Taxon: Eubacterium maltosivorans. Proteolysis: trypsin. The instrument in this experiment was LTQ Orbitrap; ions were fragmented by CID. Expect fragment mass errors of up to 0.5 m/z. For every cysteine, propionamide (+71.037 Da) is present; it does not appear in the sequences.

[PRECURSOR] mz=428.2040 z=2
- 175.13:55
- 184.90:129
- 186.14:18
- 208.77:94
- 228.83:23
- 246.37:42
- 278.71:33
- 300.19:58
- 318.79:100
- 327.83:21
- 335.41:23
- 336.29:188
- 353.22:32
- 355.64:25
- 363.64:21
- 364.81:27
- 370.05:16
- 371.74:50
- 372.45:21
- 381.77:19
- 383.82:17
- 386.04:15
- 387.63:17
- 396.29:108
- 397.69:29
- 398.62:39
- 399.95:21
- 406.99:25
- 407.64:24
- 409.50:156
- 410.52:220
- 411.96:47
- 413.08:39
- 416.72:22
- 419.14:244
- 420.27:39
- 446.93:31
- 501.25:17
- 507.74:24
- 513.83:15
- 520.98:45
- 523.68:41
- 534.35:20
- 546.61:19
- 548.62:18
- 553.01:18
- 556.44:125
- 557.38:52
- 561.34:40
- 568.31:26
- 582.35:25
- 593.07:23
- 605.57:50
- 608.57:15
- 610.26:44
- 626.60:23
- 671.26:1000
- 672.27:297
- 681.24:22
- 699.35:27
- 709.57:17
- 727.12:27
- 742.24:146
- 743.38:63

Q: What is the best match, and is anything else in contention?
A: LADM(+15.99)YAR
How sure: 99%

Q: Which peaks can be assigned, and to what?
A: y1 at 175.13, b2 at 184.90, b3 at 300.19, y5^2+ at 336.29, y3 at 409.50, precursor-18^2+ at 419.14, y4 at 556.44, y4 M+1 at 557.38, b5 at 610.26, y5 at 671.26, y5 M+1 at 672.27, b6 at 681.24, y6 at 742.24, y6 M+1 at 743.38

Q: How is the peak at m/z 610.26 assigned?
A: That peak, m/z 610.26, is b5: the first 5 residues (LADMY), charge 1+.